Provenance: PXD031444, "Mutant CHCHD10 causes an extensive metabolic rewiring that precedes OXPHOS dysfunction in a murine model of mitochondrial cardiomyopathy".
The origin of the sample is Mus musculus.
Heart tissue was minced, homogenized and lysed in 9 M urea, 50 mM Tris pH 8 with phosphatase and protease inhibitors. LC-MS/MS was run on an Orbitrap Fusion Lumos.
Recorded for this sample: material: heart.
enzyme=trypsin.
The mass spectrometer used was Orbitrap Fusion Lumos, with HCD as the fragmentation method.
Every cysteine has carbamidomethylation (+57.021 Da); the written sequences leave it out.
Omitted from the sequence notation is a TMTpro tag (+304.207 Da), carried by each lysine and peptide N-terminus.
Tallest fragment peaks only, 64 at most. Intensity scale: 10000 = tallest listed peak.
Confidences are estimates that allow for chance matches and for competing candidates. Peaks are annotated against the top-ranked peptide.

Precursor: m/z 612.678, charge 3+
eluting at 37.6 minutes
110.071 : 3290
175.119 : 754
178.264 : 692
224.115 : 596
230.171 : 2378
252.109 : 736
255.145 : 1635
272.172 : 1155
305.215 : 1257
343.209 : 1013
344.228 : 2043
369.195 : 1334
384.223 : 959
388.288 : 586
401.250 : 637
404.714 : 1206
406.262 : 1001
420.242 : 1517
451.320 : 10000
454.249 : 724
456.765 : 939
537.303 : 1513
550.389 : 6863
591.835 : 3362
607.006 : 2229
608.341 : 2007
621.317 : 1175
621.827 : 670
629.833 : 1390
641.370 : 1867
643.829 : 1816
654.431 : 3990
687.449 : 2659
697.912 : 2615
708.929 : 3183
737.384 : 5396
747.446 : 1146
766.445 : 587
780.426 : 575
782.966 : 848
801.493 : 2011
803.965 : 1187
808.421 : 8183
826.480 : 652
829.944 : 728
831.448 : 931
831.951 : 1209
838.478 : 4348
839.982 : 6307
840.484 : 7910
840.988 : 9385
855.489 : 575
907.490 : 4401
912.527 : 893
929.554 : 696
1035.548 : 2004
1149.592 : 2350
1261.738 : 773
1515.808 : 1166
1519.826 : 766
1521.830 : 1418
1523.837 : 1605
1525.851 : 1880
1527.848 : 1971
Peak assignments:
m/z 451.320: y1
m/z 550.389: y2
m/z 687.449: y3
m/z 344.228: y3^2+
m/z 801.493: y4
m/z 401.250: y4^2+
m/z 929.554: y5
m/z 406.262: b1
m/z 537.303: b2
m/z 608.341: b3
m/z 737.384: b4
m/z 808.421: b5
m/z 907.490: b6
m/z 1035.548: b7
m/z 1149.592: b8
m/z 643.829: b9^2+
m/z 912.527: y5-17
m/z 456.765: y5-17^2+
m/z 641.370: y9-18^2+
m/z 780.426: a5
m/z 607.006: prec-17^3+
m/z 224.115: internal NH-28
m/z 252.109: internal NH
m/z 110.071: imm. H
m/z 305.215: cleaved tag
Peptide call: TMAEAVQNHVK
Est. probability: 0.90
Chemical formula: C67[13C]14H136N18[15N]4O23S
Share of listed intensity explained: 47%
Bonds covered: 10 of 10
Protein: Thioredoxin reductase 2, mitochondrial (Txnrd2, Q9JLT4)
Measured neutral mass: 1835.012 Da
Order taken from the database: none